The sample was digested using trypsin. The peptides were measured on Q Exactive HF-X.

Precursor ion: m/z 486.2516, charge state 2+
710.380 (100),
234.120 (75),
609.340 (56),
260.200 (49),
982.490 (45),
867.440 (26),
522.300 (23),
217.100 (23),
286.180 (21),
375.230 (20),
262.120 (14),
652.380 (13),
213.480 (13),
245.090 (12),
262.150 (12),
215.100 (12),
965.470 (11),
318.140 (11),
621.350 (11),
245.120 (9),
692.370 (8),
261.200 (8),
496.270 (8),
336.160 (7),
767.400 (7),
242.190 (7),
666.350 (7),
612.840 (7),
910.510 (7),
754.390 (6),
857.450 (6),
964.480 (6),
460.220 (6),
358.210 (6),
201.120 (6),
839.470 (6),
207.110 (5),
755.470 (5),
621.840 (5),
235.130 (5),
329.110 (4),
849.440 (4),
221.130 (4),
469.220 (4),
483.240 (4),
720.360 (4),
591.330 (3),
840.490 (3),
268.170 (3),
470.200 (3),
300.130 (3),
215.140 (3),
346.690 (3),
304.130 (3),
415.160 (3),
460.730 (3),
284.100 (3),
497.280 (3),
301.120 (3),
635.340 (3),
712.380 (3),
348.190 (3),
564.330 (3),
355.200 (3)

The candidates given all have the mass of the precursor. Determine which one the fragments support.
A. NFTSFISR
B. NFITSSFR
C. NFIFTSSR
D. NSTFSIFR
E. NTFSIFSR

Option: A; peptide: NFTSFISR. Matched fragment ions of the b and y series: 7 for A, 3 for B, 4 for C, 2 for D and 4 for E.

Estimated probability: 99%
Labelled peaks:
ion	m/z
a2	234.120
b2-NH3	245.090
y2-NH3	245.120
b2	262.120
y2	262.150
y6-H2O++	346.690
internal-SFI	348.190
y3-NH3	358.210
y3	375.230
y4	522.300
y5-H2O	591.330
y5	609.340
y6-H2O	692.370
y6	710.380
y7	857.450